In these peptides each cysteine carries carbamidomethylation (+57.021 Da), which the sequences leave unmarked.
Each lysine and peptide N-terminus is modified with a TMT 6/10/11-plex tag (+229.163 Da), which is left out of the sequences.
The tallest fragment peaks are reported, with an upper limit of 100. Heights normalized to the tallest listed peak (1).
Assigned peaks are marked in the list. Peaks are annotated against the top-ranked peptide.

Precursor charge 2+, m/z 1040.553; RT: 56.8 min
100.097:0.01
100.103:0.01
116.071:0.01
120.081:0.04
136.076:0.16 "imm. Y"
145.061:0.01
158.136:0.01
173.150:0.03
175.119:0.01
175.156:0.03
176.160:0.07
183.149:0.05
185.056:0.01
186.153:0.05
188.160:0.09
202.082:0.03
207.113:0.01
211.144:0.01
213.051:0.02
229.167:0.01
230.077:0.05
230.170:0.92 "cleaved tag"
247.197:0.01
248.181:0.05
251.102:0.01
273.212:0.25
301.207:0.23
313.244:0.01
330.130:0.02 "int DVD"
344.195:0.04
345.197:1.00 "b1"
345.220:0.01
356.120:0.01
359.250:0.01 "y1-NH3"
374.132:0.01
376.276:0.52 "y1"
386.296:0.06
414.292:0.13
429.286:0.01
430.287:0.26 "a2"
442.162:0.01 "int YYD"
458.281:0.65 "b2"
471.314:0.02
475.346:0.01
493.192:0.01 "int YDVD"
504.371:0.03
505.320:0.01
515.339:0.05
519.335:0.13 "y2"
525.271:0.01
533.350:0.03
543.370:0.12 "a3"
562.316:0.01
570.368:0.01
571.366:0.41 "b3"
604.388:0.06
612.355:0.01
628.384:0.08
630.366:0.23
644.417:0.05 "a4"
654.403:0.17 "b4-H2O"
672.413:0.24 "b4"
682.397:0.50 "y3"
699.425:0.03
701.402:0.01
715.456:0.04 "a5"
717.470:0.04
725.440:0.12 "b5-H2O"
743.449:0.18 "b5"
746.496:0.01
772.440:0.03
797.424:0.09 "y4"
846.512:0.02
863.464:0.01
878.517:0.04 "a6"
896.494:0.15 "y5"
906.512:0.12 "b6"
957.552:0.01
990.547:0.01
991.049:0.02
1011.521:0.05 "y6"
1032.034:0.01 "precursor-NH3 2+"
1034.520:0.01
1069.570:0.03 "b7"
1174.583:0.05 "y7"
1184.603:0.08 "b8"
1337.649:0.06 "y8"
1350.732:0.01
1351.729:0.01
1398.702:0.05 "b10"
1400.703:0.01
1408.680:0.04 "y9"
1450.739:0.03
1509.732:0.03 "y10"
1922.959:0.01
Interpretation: DLLTAYYDVDYE[+14.0157]K (confidence 90%)
Bonds covered: 12 of 12
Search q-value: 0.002
Organism: Mus musculus
Precursor neutral mass: 2079.091 Da

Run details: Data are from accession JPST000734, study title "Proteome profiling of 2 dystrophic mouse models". The sample is from Mus musculus. Recorded for this sample: strain: C57BL/6 background; material: tibialis anterior muscle; health: mixed: healthy and Duchenne muscular dystrophy models; multiplexed genotypes: wild type, mdx, mdx52 (3 mice each); fraction: IEF fraction 10. The peptides come from proteins digested with trypsin. Acquired on Q Exactive with HCD.